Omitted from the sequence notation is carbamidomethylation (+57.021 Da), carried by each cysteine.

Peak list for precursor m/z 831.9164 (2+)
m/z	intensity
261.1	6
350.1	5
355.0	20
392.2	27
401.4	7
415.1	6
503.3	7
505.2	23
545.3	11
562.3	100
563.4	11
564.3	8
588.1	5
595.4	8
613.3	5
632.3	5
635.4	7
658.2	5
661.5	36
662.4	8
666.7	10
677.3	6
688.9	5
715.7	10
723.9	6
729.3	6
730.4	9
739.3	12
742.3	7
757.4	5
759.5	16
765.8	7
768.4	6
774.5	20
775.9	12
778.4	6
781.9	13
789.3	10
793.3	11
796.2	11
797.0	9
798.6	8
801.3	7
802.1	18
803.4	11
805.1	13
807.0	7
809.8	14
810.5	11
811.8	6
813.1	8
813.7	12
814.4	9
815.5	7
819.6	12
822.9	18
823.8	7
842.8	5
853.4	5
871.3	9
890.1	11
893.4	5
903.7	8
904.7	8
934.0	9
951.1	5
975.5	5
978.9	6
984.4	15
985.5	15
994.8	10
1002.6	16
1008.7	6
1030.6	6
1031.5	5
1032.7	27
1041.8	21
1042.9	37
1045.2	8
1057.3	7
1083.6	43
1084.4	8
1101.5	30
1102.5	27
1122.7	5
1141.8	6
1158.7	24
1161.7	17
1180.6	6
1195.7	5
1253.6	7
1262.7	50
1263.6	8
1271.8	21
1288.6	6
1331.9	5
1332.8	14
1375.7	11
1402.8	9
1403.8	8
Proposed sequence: SEAITEEELVGLMNK (confident, 99%)
PTMs: none; Calculated monoisotopic mass: 1661.8182 Da; Mass error: +0.0 ppm; Explained intensity: 49%; Cleavages seen: 12 of 14; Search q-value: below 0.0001; Observed mass: 1661.818 Da; Residues the ladder does not order: S1-E2, N14-K15
Peaks accounted for:
| m/z | ion |
|---|---|
| 261.1 | y2+ |
| 392.2 | y3+ |
| 401.4 | b4+ |
| 505.2 | y4+ |
| 545.3 | y5-NH3+ |
| 562.3 | y5+ |
| 563.4 | y5+ iso1 |
| 613.3 | b6-H2O+ |
| 661.5 | y6+ |
| 662.4 | y6+ iso1 |
| 723.9 | y13++ |
| 742.3 | b7-H2O+ |
| 757.4 | y7-NH3+ |
| 774.5 | y7+ |
| 822.9 | p-H2O++ |
| 871.3 | b8-H2O+ |
| 903.7 | y8+ |
| 984.4 | b9-H2O+ |
| 1002.6 | b9+ |
| 1032.7 | y9+ |
| 1083.6 | b10-H2O+ |
| 1084.4 | b10-H2O+ iso1 |
| 1101.5 | b10+ |
| 1158.7 | b11+ |
| 1161.7 | y10+ |
| 1253.6 | b12-H2O+ |
| 1262.7 | y11+ |
| 1263.6 | y11+ iso1 |
| 1271.8 | b12+ |
| 1375.7 | y12+ |
| 1402.8 | b13+ |
| 1403.8 | b13+ iso1 |

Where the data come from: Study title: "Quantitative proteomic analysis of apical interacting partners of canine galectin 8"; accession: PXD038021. Organism: Canis lupus familiaris. Sample conditions: treatment: GST-galectin 8 pull-down; extract: apical biotinylation and two-step affinity purification. The proteins were cleaved with trypsin. How were the spectra acquired? On LTQ Orbitrap Elite, using CID. Expect fragment mass errors of up to 0.5 m/z.